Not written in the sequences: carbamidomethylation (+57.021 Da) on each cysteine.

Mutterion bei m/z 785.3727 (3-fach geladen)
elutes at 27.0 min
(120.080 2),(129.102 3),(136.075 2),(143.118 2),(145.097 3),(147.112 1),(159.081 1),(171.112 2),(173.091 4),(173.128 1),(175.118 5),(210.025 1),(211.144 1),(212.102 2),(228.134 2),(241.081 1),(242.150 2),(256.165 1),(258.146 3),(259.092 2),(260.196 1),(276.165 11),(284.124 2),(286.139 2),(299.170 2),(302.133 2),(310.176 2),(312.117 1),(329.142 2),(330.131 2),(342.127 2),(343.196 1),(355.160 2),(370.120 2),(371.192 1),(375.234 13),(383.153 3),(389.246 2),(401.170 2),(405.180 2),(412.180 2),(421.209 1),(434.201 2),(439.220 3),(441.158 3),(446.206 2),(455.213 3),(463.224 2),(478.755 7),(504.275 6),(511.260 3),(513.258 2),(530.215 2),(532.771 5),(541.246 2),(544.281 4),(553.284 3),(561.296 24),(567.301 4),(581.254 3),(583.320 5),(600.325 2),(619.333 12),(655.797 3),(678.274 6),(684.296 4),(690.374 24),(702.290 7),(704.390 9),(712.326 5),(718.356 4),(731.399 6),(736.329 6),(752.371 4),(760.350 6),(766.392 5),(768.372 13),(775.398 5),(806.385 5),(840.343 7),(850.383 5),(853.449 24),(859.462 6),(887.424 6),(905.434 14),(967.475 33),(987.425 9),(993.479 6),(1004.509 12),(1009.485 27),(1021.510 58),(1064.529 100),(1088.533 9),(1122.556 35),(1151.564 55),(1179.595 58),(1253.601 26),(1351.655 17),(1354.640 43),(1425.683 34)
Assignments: y1+ at 147.112, y2+ at 310.176, y3+ at 439.220, y4+ at 567.301, y8+ at 1021.510, y8++ at 511.260, y9+ at 1122.556, y10+ at 1253.601, y11+ at 1354.640, y12+ at 1425.683, b2+ at 173.091, b3+ at 302.133, b7+ at 702.290, y1-H2O+ at 129.102, y3-H2O+ at 421.209, y13-H2O++ at 768.372, b3-H2O+ at 284.124, a2+ at 145.097, internal-AAV at 242.150, internal-AVQ at 299.170, internal-PDE at 342.127, internal-EAAV at 371.192, internal-ATMT at 405.180, internal-PDEL at 455.213, immonium Y at 136.075
Rank 1: TAEEEAAVQATMTPDELKEYK 99%
Mods: none | Monoisotopic mass: 2353.0995 Da | Error: -1.4 ppm | Explained intensity: 29% | Backbone bonds with an ion: 12 of 20 | Source protein: Uncharacterized protein (PPAR00522_LOCUS9588, A0A7S0UW67) | Observed mass: 2353.096 Da | Residues whose order the peaks leave open: T1-A2, E4-A7, V8-Q9, P14-L17

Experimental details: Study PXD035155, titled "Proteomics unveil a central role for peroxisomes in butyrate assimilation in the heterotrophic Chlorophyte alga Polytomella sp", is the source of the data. The origin of the sample is Polytomella sp. SAG 198.80. Experimental condition: strain: SAG 198.80; material: cells; medium: HBP medium with butyrate (1 gC/L); time: exponential growth phase. Protease used: trypsin. The data come from Q Exactive HF.